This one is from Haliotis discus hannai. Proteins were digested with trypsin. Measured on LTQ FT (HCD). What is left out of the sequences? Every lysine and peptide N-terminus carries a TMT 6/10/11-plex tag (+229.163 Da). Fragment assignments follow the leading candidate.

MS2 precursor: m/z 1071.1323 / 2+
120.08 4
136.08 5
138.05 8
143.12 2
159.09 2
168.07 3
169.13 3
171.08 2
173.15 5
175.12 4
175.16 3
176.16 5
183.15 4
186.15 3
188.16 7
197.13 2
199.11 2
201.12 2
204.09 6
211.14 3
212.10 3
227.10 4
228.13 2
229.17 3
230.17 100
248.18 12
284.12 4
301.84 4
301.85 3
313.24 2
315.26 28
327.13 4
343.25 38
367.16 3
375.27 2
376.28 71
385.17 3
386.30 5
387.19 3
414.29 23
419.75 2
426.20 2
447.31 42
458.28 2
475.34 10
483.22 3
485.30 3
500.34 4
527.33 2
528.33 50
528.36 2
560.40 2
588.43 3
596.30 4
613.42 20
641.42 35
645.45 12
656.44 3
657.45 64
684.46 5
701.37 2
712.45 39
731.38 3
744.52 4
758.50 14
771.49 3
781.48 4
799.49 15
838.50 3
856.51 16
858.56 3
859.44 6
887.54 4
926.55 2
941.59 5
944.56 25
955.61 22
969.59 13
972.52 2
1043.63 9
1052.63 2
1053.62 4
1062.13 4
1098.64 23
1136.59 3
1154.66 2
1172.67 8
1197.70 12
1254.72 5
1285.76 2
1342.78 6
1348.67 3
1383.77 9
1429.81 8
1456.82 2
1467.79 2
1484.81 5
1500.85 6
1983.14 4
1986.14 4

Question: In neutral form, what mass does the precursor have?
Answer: From (m/z − 1.00728) × 2 we get 2140.250 Da.

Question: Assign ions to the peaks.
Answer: y1 +K = 376.28, y2 +A = 447.31, y3 +I = 560.40, y4 +P = 657.45, y5 +T = 758.50, y6 +E = 887.54, y7 +G = 944.56, y8 +V = 1043.63, y9 +E = 1172.67, y10 +L = 1285.76, y11 +G = 1342.78, y12 +S = 1429.81, y13 +A = 1500.85, b1 +I = 343.25, b2 +A = 414.29, b3 +N = 528.33, b4 +L = 641.42, b5 +A = 712.45, b6 +S = 799.49, b7 +G = 856.51, b8 +L = 969.59, b9 +E = 1098.64, b10 +V = 1197.70, b11 +G = 1254.72, b12 +E = 1383.77, b13 +T = 1484.81, y7-H2O = 926.55, y9-H2O = 1154.66, b6-H2O = 781.48, b7-H2O = 838.50, b13-NH3 = 1467.79, a1 = 315.26, a2 = 386.30, a3 = 500.34, a4 = 613.42, a5 = 684.46, a6 = 771.49, a8 = 941.59, a13 = 1456.82, parent-H2O 2+ = 1062.13, internal-PI-CO = 183.15, internal-TP = 199.11, internal-PI = 211.14, internal-NL = 228.13, internal-GETP = 385.17, internal-SGLE = 387.19, tag ion = 230.17

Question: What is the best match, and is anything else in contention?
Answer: IANLASGLEVGETPIAK
Match probability: 99%

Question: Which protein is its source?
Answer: Sodium/potassium-transporting ATPase subunit alpha (A0A386IQA3), residues 279 to 295.

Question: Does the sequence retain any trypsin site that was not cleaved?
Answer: None.

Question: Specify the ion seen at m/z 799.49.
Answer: The annotation at m/z 799.49 is b6, which stands for the first 6 residues (IANLAS), charge 1+.